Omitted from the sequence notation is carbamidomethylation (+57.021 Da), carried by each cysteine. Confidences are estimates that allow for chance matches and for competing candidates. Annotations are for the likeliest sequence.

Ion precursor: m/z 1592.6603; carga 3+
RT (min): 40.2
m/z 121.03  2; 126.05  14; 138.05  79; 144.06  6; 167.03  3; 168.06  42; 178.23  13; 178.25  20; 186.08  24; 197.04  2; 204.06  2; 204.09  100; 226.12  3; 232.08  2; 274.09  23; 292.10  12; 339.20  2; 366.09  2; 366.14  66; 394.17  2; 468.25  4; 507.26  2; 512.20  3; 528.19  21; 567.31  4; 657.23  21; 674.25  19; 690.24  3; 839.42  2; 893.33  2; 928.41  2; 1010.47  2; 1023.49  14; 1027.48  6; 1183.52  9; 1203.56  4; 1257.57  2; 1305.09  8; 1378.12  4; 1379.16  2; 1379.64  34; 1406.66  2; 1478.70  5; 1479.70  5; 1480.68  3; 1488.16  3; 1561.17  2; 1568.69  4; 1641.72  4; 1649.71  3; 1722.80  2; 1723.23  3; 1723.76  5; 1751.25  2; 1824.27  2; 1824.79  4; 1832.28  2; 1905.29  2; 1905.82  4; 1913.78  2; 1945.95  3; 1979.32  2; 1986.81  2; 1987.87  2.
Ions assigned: 394.17 (y3 +SCK), 507.26 (y4 +L), 839.42 (y7 +GFQ), 1023.49 (y9 +PS), 1183.52 (y10 +C), 1379.64 (y12 +PV), 1478.70 (y13 +V), 1945.95 (y17), 928.41 (b8), 1027.48 (b9 +V), 1480.68 (b13), 1010.47 (b9-NH3), 138.05 (HexNAc fragment oxonium), 144.06 (HexNAc fragment oxonium), 168.06 (HexNAc-2H2O oxonium), 186.08 (HexNAc-H2O oxonium), 204.09 (HexNAc oxonium), 274.09 (NeuAc-H2O oxonium), 292.10 (NeuAc oxonium), 366.14 (HexHexNAc oxonium), 512.20 (HexHexNAcFuc oxonium), 528.19 (Hex2HexNAc oxonium), 657.23 (HexHexNAcNeuAc oxonium), 1203.56 (Y0++), 1305.09 (Y1++), 1378.12 (Y1+Fuc++), 1406.66 (Y2++), 1568.69 (Y4++), 1649.71 (Y5++), 226.12 (internal PQ), 339.20 (internal PQL), 468.25 (internal PQLE), 567.31 (internal PQLEV), 1479.70 (y13 iso1)
Peptide candidates: {"NVSCPQLEVPVCPSGFQLSCK plus an N-glycan near 2368 Da; its composition is open, taking the precursor as the M+2 isotope peak": "highly likely, 90%"}
Observed mass: 4774.959 Da

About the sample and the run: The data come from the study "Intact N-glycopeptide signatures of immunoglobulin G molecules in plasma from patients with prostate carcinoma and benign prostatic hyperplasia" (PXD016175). The origin of the sample is Homo sapiens. The study asks whether site-specific intact N-glycopeptide profiles of plasma immunoglobulin G can tell prostate carcinoma apart from benign prostatic hyperplasia before surgery. Purified plasma IgG from patients in each group was digested, enriched for glycopeptides and analysed by label-free LC-MS/MS, giving subclass- and site-specific quantification. Recorded for this sample: material: blood plasma, purified IgG; clinical group: benign prostatic hyperplasia; extract: HILIC N-glycopeptide enrichment. The proteins had been digested by trypsin. Instrument: Orbitrap Fusion Lumos; fragmentation: HCD.